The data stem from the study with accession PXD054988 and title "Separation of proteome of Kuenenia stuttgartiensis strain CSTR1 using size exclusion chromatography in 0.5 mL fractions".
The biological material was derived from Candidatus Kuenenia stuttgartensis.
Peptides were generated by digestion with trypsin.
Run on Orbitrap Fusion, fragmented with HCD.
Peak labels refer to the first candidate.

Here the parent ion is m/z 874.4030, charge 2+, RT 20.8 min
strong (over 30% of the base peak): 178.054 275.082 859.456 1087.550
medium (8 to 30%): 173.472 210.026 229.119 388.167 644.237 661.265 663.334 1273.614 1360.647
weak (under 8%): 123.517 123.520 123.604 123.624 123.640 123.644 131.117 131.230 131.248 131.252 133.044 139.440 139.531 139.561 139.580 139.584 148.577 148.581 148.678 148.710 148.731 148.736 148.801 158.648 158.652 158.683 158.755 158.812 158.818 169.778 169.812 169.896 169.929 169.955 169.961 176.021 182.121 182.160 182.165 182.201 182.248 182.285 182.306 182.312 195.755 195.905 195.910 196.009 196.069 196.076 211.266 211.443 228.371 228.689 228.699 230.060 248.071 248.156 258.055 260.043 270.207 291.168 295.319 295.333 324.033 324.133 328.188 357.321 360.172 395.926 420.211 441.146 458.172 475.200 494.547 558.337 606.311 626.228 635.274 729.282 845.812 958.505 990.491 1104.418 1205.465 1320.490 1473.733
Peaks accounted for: 133.04 -> a1, 229.12 -> internal-VE, 258.06 -> b2-NH3, 275.08 -> b2, 291.17 -> y3, 360.17 -> a3, 388.17 -> b3, 420.21 -> y4, 458.17 -> b4-NH3, 475.20 -> b4, 606.31 -> y6, 644.24 -> b6-NH3, 661.27 -> b6, 663.33 -> y7, 859.46 -> y9, 990.49 -> y10, 1087.55 -> y11, 1273.61 -> y13, 1360.65 -> y14, 1473.73 -> y15
Likeliest peptide: C[+57.0215]NLSGEPMPVGSVESGK (confidence 99%)
Mods: carbamidomethylation on C1; Theoretical neutral mass: 1746.7917 Da; Intensity explained: 44%; Bonds covered: 10 of 16; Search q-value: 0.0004; Order not fixed by the main ion series: C1-N2, G5-E6, P9-V10, S12-V13, S15-K17